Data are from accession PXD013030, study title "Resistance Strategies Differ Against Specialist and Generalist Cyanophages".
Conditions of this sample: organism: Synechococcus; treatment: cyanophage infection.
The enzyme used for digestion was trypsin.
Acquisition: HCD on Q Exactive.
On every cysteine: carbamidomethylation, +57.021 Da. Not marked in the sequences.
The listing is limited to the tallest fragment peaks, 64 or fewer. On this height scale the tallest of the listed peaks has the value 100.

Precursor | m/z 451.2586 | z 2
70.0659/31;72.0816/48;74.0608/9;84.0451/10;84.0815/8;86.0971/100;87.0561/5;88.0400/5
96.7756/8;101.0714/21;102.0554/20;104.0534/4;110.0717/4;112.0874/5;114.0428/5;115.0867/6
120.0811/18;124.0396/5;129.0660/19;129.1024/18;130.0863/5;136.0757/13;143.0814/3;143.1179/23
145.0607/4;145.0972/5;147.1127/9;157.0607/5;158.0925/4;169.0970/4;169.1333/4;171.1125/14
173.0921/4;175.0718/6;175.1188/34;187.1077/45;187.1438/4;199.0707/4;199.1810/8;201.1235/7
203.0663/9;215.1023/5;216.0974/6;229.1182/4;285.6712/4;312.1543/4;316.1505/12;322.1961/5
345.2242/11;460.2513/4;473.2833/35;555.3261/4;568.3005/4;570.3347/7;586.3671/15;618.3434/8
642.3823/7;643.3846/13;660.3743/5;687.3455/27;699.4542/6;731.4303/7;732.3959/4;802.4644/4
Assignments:
175.1188,y1 +R
345.2242,y3 +AV
473.2833,y4 +Q
586.3671,y5 +I
699.4542,y6 +L
203.0663,b2 +SD
316.1505,b3 +L
158.0925,y1-17
175.0718,a2
72.0816,imm V
84.0451,imm Q-17
86.0971,imm L/I
88.0400,imm D
101.0714,imm Q
112.0874,imm R-17
Ranking: {"SDLIQAVR": "99%"}
Elemental formula: C38H68N12O13
Calculated mass: 900.5029 Da
Cleavages seen: 5 of 7
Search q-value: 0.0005